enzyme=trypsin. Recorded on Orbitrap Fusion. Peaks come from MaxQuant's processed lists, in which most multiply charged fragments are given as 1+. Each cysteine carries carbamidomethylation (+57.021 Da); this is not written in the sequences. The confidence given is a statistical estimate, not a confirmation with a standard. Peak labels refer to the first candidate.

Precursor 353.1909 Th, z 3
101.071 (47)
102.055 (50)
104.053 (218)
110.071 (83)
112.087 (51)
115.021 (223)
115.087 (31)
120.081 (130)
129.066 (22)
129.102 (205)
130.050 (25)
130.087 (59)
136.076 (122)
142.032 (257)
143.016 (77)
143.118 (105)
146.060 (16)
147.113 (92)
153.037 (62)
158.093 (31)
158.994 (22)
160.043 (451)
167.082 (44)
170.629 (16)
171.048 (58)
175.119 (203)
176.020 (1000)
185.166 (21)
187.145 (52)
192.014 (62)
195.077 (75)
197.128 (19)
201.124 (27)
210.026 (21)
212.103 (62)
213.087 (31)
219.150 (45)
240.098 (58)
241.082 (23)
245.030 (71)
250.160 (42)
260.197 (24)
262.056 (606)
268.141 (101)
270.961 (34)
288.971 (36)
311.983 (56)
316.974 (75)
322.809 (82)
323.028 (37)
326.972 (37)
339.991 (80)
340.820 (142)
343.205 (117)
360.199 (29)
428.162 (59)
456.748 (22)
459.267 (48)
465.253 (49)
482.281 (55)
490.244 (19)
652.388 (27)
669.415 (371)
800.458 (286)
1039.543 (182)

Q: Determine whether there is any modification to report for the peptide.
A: Nope.

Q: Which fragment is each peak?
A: 101.071 a1, 102.055 imm(E), 104.053 imm(M), 112.087 imm(R-NH3), 158.093 y1-NH3, 175.119 y1, 240.098 b2-H2O, 241.082 b2-NH3, 250.160 y4 2+, 343.205 y3, 428.162 b4-H2O, 465.253 y8 2+, 482.281 y4-NH3, 652.388 y6-NH3, 669.415 y6, 800.458 y7

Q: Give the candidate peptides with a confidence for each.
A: QEMGIRPAR - secure, 99%

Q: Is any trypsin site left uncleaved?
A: None were missed.

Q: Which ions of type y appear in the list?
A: y1, y3, y4, y6, y7 and y8.